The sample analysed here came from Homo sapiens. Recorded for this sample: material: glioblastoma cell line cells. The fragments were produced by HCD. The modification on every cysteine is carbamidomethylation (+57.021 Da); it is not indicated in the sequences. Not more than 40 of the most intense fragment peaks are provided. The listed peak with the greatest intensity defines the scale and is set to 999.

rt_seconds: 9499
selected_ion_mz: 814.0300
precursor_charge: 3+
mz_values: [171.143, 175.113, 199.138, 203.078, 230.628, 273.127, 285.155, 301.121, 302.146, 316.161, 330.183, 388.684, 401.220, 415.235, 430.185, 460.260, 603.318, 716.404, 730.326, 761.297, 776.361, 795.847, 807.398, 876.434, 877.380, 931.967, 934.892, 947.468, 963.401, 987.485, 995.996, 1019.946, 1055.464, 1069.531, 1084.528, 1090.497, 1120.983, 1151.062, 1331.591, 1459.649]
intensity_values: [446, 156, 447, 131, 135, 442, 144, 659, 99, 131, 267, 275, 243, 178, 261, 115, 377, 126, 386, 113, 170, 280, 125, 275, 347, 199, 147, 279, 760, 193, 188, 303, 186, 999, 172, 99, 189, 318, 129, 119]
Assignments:
- 603.318: y6
- 716.404: y7
- 876.434: y8
- 947.468: y9
- 1084.528: y10
- 1331.591: y12
- 1459.649: y14
- 730.326: y14++
- 795.847: y15++
- 877.380: y16++
- 934.892: y17++
- 963.401: y18++
- 1019.946: y19++
- 1055.464: y20++
- 1120.983: y21++
- 330.183: b3
- 401.220: b4
- 1090.497: b11-H2O
- 415.235: internal-VMAL
Call: VVMALGDYMGASCHACIGGTNVR isolated at M+1
How sure: 0.90
Modified residues: only the fixed ones
Molecular formula: C100H163N31O32S4
Monoisotopic mass: 2438.0963 Da
Backbone bonds with an ion: 14 of 22
Protein: Eukaryotic initiation factor 4A-I (EIF4A1, P60842)
Organism: Homo sapiens
Residues the ladder does not order: G10-A11, S12-C13, G18-R23